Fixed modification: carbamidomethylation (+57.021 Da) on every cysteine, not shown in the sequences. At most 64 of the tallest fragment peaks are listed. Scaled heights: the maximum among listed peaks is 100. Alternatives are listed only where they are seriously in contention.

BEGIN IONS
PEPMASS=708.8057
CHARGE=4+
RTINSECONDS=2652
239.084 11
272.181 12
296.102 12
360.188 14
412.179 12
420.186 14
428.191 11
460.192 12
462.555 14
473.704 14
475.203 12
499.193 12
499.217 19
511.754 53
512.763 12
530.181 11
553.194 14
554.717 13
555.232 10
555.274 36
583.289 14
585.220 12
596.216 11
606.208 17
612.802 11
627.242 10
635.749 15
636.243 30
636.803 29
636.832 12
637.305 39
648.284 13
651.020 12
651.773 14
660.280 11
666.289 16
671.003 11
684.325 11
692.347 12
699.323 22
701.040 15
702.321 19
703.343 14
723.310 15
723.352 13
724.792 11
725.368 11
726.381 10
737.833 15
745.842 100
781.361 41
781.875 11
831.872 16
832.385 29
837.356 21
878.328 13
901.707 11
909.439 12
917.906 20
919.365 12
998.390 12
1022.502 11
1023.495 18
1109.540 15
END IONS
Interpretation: LTYCQGNCGDTASMYSPEANAVEHR selected as M+1
How sure: 0.99
Formula: C115H175N35O43S3 | Calculated monoisotopic mass: 2830.1745 Da | From protein: Gastric mucin (MUC5AC, O97867) | Position in protein: 887-911 | Species: Sus scrofa | Residues the ladder does not order: L1-Q5, G9-D10, P17-A19, N20-R25
Ions assigned:
y13++ 745.842
y9++ 511.754
y14++ 781.361
y11++ 13C 637.305
y10++ 555.274
y11++ 636.803
b7 837.356
y17++ 917.906
y12++ 702.321
b5 666.289
y15++ 831.872
y10 1109.540
b6 723.310
b3-H2O 360.188
b5-H2O 648.284
y6 725.368
y9 1022.502

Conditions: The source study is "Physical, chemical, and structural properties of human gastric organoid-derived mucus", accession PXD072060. Organisms in this study: Homo sapiens and Sus scrofa domesticus. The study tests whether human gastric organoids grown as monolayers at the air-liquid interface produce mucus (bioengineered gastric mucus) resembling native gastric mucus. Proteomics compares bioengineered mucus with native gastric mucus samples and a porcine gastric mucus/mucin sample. Protease: trypsin. What were the spectra measured on? Bruker Daltonics timsTOF series.